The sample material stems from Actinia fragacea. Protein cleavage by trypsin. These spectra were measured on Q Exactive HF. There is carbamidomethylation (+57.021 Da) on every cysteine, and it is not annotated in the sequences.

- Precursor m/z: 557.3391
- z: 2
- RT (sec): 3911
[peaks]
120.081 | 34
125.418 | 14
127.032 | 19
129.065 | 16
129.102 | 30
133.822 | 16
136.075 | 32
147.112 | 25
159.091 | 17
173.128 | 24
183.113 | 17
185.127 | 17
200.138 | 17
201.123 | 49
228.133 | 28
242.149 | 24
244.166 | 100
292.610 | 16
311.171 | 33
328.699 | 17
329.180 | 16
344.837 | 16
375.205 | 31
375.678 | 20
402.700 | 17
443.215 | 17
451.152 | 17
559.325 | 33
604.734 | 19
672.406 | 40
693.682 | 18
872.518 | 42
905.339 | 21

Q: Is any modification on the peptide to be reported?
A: No reportable modification.

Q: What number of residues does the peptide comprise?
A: Its length is 11 residues.

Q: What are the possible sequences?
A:
* GALSILLAMPK [fairly high, 90%]
* GALSILIAMPK [very low, 5%]
The I/L forms fit the peaks equally well.

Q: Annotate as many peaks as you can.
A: 147.112 y1 +K; 244.166 y2 +P; 375.205 y3 +M; 559.325 y5 +LA; 672.406 y6 +L; 872.518 y8 +SI; 129.065 b2 +GA; 242.149 b3 +L; 329.180 b4 +S; 129.102 y1-H2O; 311.171 b4-H2O; 173.128 int(LS-CO); 183.113 int(LS-H2O); 185.127 int(AL); 201.123 int(LS)

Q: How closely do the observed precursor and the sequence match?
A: The expected m/z is 557.3387, making the error +0.8 ppm.

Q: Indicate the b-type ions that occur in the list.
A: b2, b3 and b4.